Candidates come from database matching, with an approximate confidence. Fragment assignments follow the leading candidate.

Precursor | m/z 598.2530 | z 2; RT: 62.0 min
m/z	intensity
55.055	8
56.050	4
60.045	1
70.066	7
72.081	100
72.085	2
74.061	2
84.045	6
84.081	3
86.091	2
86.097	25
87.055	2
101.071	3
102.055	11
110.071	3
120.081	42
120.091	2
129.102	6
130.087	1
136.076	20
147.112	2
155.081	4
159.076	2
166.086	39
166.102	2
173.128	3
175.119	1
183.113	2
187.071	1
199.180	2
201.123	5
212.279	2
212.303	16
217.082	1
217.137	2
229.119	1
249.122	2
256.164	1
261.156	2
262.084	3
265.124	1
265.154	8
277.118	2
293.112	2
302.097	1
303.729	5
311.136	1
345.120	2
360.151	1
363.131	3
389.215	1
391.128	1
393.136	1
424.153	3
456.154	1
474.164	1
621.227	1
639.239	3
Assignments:
y1 +F: 166.086
y2 +V: 265.154
b2 +FE: 277.118
b3 +M(ox): 424.153
b5 +NT: 639.239
b5-H2O: 621.227
a2: 249.122
EV-CO internal: 201.123
EV internal: 229.119
M(ox)N internal: 262.084
YE internal: 293.112
M(ox)NT-H2O internal: 345.120
M(ox)NT internal: 363.131
EM(ox)N internal: 391.128
immonium V: 72.081
immonium T: 74.061
immonium E-H2O: 84.045
immonium N: 87.055
immonium E: 102.055
immonium F: 120.081
immonium Y: 136.076
ID: FEM(ox)NTYEVF, high, 98%
PTMs: oxidation on M3; Molecular formula: C55H74N10O18S; Theoretical neutral mass: 1194.4903 Da; Precursor mass error: +0.9 ppm; Share of listed intensity explained: 68%; Taxon: Fructobacillus tropaeoli; Order not shown by the fragments: F1-E2, N4-T5, Y6-E7

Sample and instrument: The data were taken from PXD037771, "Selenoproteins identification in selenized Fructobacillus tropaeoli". Organism of origin: Fructobacillus tropaeoli. Sample conditions: strain: CRL 2034; material: cell-free extract; medium: MRSf; time: 24 h growth; extract: size-exclusion chromatography selenium peak fraction, trypsin digest. Protein digestion was performed with trypsin. Peptides were fragmented with HCD and the spectra were recorded on Q Exactive HF.